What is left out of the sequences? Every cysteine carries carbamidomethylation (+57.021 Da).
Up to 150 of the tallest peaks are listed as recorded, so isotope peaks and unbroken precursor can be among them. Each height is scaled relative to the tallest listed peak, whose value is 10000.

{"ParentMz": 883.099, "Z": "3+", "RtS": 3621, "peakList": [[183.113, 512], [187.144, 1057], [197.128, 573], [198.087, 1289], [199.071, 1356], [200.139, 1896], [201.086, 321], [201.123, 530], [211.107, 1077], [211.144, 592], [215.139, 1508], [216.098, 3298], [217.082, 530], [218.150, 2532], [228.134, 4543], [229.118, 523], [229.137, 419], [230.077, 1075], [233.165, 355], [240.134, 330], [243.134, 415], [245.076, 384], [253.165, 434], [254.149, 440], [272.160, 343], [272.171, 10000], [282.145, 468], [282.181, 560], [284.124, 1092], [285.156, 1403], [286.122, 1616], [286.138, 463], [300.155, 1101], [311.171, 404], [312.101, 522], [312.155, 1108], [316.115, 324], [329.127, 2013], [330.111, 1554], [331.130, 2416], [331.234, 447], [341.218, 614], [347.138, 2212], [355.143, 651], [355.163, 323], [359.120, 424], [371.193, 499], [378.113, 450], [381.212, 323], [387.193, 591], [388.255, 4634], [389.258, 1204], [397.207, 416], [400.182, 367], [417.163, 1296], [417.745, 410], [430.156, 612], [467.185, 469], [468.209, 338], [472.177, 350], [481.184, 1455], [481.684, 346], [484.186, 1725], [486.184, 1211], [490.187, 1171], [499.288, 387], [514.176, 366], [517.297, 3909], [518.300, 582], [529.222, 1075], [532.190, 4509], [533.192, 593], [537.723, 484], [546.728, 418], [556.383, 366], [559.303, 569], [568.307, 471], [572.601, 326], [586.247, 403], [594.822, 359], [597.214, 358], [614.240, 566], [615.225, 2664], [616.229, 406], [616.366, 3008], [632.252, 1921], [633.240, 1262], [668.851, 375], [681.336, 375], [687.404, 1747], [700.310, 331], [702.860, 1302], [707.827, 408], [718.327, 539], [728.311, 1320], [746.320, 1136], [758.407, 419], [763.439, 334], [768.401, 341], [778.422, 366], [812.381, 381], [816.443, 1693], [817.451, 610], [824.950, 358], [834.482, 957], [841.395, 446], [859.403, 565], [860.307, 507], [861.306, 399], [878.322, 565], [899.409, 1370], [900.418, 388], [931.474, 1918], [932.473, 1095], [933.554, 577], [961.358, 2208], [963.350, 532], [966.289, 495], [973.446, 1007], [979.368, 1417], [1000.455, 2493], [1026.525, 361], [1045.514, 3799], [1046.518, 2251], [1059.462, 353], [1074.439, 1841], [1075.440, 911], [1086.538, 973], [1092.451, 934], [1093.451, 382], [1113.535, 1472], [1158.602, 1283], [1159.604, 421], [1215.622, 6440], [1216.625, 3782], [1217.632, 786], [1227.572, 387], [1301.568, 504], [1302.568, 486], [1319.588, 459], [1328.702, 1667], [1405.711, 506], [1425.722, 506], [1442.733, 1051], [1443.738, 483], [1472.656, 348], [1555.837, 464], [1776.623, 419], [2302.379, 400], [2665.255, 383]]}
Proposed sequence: QSMPGMMDTILNLGLNDEAVEGLAK
Confidence: 99%
Modified residues: none | Formula: C111H187N29O39S3 | Calculated mass: 2646.2703 Da | Explained intensity: 65% | Bond coverage: 18 of 24 | Measured neutral mass: 2646.275 Da | Stretches of unproven order: Q1-S2, P4-M6, M7-D8, L11-N12, A24-K25
Assignments:
- 187.14: internal TI-CO
- 197.13: internal TI-H2O
- 198.09: b2-H2O
- 199.07: b2-NH3
- 200.14: y2-H2O
- 201.09: internal EA
- 201.12: y2-NH3
- 211.11: internal VE-H2O
- 215.14: internal TI
- 216.10: b2
- 217.08: internal DT
- 218.15: y2
- 228.13: internal LN
- 229.12: internal VE
- 229.14: internal LN 13C
- 230.08: internal ND
- 245.08: internal DE
- 282.15: internal EAV-H2O
- 285.16: internal NLG
- 286.12: internal MPG
- 286.14: internal VEG
- 300.16: internal EAV
- 316.12: internal DEA
- 329.13: b3-H2O
- 330.11: b3-NH3
- 331.23: y3
- 341.22: internal ILN
- 347.14: b3
- 359.12: internal NDE
- 371.19: internal EGLA
- 378.11: internal MMD
- 388.26: y4
- 389.26: y4 13C
- 400.18: internal GLND
- 417.16: internal MPGM
- 430.16: internal NDEA
- 484.19: b5-NH3
- 499.29: y5-H2O
- 517.30: y5
- 518.30: y5 13C
- 532.19: internal PGMMD
- 533.19: internal PGMMD 13C
- 614.24: b6-H2O
- 615.23: b6-NH3
- 616.23: b6-NH3 13C
- 616.37: y6
- 632.25: b6
- 633.24: internal PGMMDT
- 687.40: y7
- 778.42: y15²⁺
- 816.44: y8
- 817.45: y8 13C
- 860.31: b8-H2O
- 861.31: b8-H2O 13C
- 878.32: b8
- 931.47: y9
- 932.47: y9 13C
- 961.36: b9-H2O
- 979.37: b9
- 1045.51: y10
- 1046.52: y10 13C
- 1074.44: b10-H2O
- 1075.44: b10-H2O 13C
- 1092.45: b10
- 1093.45: b10 13C
- 1158.60: y11
- 1159.60: y11 13C
- 1215.62: y12
- 1216.63: y12 13C
- 1217.63: y12 13C2
- 1301.57: b12-H2O
- 1302.57: b12-H2O 13C
- 1319.59: b12
- 1328.70: y13
- 1425.72: y14-NH3
- 1472.66: b14-NH3
- 1555.84: y15

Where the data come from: The sample was digested using trypsin. Instrument used: Q Exactive. Fragmentation used: HCD.